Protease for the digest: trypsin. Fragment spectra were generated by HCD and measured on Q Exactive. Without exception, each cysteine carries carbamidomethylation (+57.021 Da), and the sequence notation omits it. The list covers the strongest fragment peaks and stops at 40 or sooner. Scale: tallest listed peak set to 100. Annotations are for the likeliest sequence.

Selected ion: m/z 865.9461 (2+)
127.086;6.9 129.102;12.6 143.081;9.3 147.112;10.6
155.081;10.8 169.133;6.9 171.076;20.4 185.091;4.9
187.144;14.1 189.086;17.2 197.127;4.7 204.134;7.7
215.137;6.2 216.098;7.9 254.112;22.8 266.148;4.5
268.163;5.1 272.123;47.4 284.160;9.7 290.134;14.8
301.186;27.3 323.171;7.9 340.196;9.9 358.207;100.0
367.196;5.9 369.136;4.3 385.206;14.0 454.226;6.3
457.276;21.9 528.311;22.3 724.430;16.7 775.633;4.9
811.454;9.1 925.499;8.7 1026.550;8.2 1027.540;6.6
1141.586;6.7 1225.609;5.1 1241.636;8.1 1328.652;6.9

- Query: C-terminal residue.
  Lysine, K.

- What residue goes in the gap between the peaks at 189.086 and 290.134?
  A gap of 101.048 fits threonine (T), residue mass 101.048.

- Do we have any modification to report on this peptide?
  No modifications to list.

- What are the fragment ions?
  147.11 [y1+ +K] | 204.13 [y2+ +G] | 301.19 [y3+ +P] | 358.21 [y4+ +G] | 457.28 [y5+ +V] | 528.31 [y6+ +A] | 724.43 [y8+ +PV] | 811.45 [y9+ +S] | 925.50 [y10+ +N] | 1026.55 [y11+ +T] | 1241.64 [y13+ +TN] | 189.09 [b2+ +TS] | 290.13 [b3+ +T] | 129.10 [y1-H2O+] | 284.16 [y3-NH3+] | 340.20 [y4-H2O+] | 171.08 [b2-H2O+] | 272.12 [b3-H2O+] | 385.21 [b4-H2O+] | 127.09 [int. GP-CO] | 155.08 [int. GP] | 169.13 [int. PV-CO] | 185.09 [int. SP] | 187.14 [int. TL-CO] | 197.13 [int. PV] | 215.14 [int. TL] | 216.10 [int. TN] | 268.16 [int. PVA]

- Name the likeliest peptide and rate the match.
  TSTLSTNTNSPVAVGPGK
Confidence: 99%

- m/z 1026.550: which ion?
  The annotation at m/z 1026.550 is y11+, which stands for the last 11 residues (TNSPVAVGPGK), charge 1+.

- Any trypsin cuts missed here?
  Count: 0.